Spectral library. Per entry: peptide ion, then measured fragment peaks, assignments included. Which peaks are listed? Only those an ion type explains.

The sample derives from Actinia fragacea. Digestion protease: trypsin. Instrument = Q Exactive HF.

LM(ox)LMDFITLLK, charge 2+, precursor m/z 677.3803
120.081/41 <immonium F>; 129.102/18 <y1-H2O>; 130.086/13 <y1-NH3>; 147.112/32 <y1>; 197.128/36 <b2-CH4SO>; 233.131/21 <a2>
260.196/24 <y2>; 261.126/96 <b2>; 310.212/11 <b3-CH4SO>; 373.279/17 <y3>; 374.209/35 <b3>; 474.327/32 <y4>
507.226/11 <int LMDF>; 587.412/11 <y5>; 645.378/15 <prec-CH4SO²⁺>; 703.346/21 <b6-CH4SO>; 734.477/19 <y6>; 816.431/14 <b7-CH4SO>
849.505/38 <y7>; 980.545/56 <y8>; 1093.629/100 <y9>
Assignment confidence: high, 99%

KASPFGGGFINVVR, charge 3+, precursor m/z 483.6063
120.081/100 <immonium F>; 175.118/13 <y1>; 228.134/4 <int IN>; 257.160/5 <y2-NH3>; 274.186/8 <y2>; 373.254/10 <y3>
384.222/6 <b4>; 470.270/5 <y4-NH3>; 487.297/48 <y4>; 600.381/24 <y5>; 702.354/15 <b8>; 821.426/4 <a9>
849.422/14 <b9>; 918.512/4 <y9>
Assignment confidence: high, 99%

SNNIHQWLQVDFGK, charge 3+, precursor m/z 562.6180
101.071/34 <immonium Q>; 110.071/52 <immonium H>; 120.081/100 <immonium F>; 129.102/54 <y1-H2O>; 130.086/22 <y1-NH3>; 147.112/48 <y1>
159.091/57 <immonium W>; 185.055/17 <b2-NH3>; 202.082/50 <b2>; 204.134/49 <y2>; 266.124/18 <int HQ>; 351.201/75 <y3>
466.228/58 <y4>; 565.295/56 <y5>; 629.321/19 <y10²⁺>; 675.344/15 <y6-H2O>; 677.296/14 <b6-NH3>; 693.354/57 <y6>
694.323/16 <b6>; 806.439/21 <y7>; 863.377/15 <b7-NH3>; 880.401/22 <b7>; 992.518/18 <y8>
Assignment confidence: high, 99%